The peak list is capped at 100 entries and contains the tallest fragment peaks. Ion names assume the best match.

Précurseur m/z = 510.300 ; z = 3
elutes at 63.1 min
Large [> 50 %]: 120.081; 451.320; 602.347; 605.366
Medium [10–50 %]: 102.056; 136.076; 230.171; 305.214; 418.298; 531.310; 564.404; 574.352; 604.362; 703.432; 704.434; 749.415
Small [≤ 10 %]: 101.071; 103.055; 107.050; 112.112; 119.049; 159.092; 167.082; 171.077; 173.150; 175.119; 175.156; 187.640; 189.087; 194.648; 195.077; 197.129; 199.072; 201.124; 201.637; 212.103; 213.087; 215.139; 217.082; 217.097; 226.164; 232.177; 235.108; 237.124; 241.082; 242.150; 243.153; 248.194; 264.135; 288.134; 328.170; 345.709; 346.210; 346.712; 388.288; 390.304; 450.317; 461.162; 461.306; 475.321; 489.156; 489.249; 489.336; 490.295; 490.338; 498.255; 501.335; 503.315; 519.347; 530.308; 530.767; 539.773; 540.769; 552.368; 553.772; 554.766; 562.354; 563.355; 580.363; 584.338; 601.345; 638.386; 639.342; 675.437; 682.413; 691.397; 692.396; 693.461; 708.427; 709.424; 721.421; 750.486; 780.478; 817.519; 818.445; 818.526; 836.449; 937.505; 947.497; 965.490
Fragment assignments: 102.056 [E immonium]; 120.081 [F immonium]; 226.164 [y(1)++]; 305.214 [whole tag]; 451.320 [y(1)]; 503.315 [a(2)]; 531.310 [b(2)]; 564.404 [y(2)]; 574.352 [a(3)]; 584.338 [b(3)-H2O]; 602.347 [b(3)]; 675.437 [y(3)-H2O]; 721.421 [a(4)]; 749.415 [b(4)]; 780.478 [y(4)]; 836.449 [b(5)]; 965.490 [b(6)]
Rank 1: (+304.21)-PEAFSELK(+304.21) [0.98]
Elemental formula: C58[13C]14H115N11[15N]4O20; Monoisotopic mass: 1527.8794 Da; Bond coverage: 6 of 7; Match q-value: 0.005; Stretches of unproven order: P1-E2

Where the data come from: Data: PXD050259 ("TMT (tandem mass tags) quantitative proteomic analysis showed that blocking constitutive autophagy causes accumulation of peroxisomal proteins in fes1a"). Taxon: Arabidopsis thaliana. The sample: material: seedlings; medium: MS solid medium. The peptides result from digestion with trypsin. The measurements used Q Exactive HF as the mass spectrometer and HCD for fragmentation.